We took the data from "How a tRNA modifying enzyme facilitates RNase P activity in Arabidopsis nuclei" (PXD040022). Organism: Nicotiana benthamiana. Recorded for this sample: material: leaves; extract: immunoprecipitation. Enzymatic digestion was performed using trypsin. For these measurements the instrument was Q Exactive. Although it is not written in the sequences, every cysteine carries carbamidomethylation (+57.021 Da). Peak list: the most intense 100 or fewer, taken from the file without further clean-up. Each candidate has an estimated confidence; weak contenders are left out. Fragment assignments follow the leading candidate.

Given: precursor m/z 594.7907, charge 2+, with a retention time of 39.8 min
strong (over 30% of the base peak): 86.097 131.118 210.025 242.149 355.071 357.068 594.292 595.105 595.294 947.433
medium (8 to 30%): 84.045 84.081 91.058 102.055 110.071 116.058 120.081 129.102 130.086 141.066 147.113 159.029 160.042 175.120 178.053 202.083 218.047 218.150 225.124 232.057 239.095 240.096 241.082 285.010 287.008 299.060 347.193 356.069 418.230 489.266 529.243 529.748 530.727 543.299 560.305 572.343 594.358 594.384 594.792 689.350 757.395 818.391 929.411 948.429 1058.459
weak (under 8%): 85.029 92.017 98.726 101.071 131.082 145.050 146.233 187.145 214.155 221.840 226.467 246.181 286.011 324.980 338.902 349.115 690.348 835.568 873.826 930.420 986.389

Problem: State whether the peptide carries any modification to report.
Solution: None to report.

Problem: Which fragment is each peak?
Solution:
- y1, 147.113
- y2, 218.150
- y3, 347.193
- y4, 418.230
- y5, 489.266
- y6, 560.305
- y7, 689.350
- y8, 818.391
- y9, 947.433
- b2, 242.149
- y1-H2O, 129.102
- y1-NH3, 130.086
- y10-NH3, 1058.459
- y10-H2O²⁺, 529.243
- b2-NH3, 225.124
- a2, 214.155
- prec²⁺, 594.792
- imm(E-H2O), 84.045
- imm(K-NH3), 84.081
- imm(L/I), 86.097
- imm(Q), 101.071
- imm(E), 102.055
- y10-H2O²⁺ 13C, 529.748
- prec²⁺ 13C, 595.294
- y7 13C, 690.348
- y9 13C, 948.429

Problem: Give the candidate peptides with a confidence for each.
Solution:
- LQEEEAAAEAK [0.99]

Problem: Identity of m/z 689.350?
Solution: Peak m/z 689.350 -> y7: the last 7 residues (EAAAEAK), charge 1+.

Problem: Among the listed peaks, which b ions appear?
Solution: b2.